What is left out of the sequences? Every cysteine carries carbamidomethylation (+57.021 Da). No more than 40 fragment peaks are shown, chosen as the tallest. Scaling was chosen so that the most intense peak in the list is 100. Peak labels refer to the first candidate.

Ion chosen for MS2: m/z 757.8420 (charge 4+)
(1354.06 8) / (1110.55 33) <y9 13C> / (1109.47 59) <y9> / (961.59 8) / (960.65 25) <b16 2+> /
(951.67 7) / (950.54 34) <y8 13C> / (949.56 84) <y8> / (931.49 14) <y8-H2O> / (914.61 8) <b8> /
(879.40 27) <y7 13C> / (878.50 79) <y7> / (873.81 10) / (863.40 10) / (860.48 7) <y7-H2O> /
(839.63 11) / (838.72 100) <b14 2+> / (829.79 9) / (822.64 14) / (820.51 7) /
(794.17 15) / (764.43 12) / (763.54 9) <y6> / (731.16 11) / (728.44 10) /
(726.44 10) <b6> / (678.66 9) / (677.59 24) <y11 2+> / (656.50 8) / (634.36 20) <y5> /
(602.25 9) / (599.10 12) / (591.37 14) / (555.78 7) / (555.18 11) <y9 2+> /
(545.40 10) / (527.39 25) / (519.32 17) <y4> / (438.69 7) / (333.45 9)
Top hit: LVEKQQSTCKETGWPFCADEDWGEK (prob. 0.99)
PTMs: only the fixed ones | Formula: C131H194N34O45S2 | Bond coverage: 9 of 24 | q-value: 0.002 | Residues the ladder does not order: L1-Q6, S7-T8, C9-W14, P15-F16, W22-K25

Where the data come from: Biological source: Ovis aries. Recorded for this sample: strain: Ile-de-France; material: granulosa cells from preovulatory follicles; fraction: gel band 3. Proteins were subjected to digestion with trypsin. Instrument: LTQ Orbitrap Velos. Fragment m/z values are accurate only to about 0.5.